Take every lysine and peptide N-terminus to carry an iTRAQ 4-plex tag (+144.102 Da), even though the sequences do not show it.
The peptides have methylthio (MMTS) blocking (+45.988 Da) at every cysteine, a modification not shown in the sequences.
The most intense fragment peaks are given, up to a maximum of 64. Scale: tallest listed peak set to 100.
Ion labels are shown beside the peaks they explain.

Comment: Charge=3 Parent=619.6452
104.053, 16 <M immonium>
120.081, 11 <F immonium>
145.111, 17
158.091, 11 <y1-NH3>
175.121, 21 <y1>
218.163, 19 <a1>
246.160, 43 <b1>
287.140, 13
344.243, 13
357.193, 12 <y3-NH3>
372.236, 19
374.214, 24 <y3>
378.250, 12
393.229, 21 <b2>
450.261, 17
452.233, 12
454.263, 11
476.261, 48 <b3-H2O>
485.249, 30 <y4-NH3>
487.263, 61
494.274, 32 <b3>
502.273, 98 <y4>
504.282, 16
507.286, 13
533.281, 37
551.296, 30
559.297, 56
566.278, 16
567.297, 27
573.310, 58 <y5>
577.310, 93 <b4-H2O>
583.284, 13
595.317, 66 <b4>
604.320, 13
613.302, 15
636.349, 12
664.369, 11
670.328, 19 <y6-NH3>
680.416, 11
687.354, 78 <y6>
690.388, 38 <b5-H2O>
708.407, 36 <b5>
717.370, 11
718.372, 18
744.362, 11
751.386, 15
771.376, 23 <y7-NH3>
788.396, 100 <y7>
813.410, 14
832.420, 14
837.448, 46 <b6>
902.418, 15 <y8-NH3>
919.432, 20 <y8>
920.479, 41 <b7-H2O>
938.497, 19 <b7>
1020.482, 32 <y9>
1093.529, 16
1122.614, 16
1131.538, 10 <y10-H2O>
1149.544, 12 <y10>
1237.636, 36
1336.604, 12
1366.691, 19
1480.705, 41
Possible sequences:
  TFTTLETMTNAQQAR: 99%
PTMs: only the fixed ones | Molecular formula: C75[13C]3H129N22[15N]O27S | Theoretical neutral mass: 1855.9220 Da | Precursor mass error: -4.4 ppm | Intensity explained: 62% | Protein match: Glucose-6-phosphate isomerase (pgi, B7J9B5) | Position in protein: 208-222 | Taxon: Acidithiobacillus ferrooxidans | Neutral mass: 1855.914 Da | Residues the ladder does not order: Q13-A14

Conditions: Sample species: Acidithiobacillus ferrooxidans ATCC 53993. Digest: trypsin. Spectra from TripleTOF 5600.